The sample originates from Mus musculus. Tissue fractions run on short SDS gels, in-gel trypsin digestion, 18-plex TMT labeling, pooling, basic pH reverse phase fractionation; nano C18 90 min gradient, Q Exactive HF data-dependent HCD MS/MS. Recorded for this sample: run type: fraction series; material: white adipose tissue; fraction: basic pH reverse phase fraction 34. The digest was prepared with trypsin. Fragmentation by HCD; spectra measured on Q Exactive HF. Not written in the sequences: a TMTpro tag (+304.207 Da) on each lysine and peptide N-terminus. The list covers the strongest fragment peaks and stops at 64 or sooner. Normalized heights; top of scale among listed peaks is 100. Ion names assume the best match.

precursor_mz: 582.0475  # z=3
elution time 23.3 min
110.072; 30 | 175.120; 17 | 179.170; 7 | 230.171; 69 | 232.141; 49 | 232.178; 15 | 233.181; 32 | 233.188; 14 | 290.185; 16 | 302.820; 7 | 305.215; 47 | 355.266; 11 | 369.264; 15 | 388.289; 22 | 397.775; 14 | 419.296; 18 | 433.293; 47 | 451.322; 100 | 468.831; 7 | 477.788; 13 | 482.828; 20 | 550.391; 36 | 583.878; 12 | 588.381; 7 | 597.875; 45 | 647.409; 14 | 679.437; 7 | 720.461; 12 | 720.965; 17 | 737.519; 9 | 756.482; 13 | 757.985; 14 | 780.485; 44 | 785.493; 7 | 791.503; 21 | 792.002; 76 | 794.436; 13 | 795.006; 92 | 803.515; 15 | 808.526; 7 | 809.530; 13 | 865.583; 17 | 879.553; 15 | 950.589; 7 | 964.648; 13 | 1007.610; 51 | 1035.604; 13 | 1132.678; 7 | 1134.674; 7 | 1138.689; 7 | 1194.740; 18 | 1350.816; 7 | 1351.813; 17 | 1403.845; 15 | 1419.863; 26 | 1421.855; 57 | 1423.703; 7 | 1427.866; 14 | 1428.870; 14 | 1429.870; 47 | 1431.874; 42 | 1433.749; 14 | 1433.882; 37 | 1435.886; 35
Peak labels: y1 +K = 451.322, y2 +V = 550.391, y3 +E = 679.437, y4 +T = 780.485, y5 +V = 879.553, y6 +A = 950.589, y7 +G = 1007.610, b1 +K = 737.519, b1++ = 369.264, b2++ +G = 397.775, b3 +A = 865.583, b3++ = 433.293, b4 +V = 964.648, b4++ = 482.828, b6 +TE = 1194.740, b6++ = 597.875, b7++ +V = 647.409, cleaved tag = 305.215
Best match: KGAVTEVK
Posterior probability: 99%
Runners-up: n/a
Elemental formula: C60[13C]21H141N13[15N]6O21; Precursor error: +7.5 ppm; Matched intensity: 34%; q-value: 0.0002; Source protein: Cathepsin F (Ctsf, Q9R013); Position in protein: 258-265; Protein's organism: Mus musculus; Observed mass: 1743.121 Da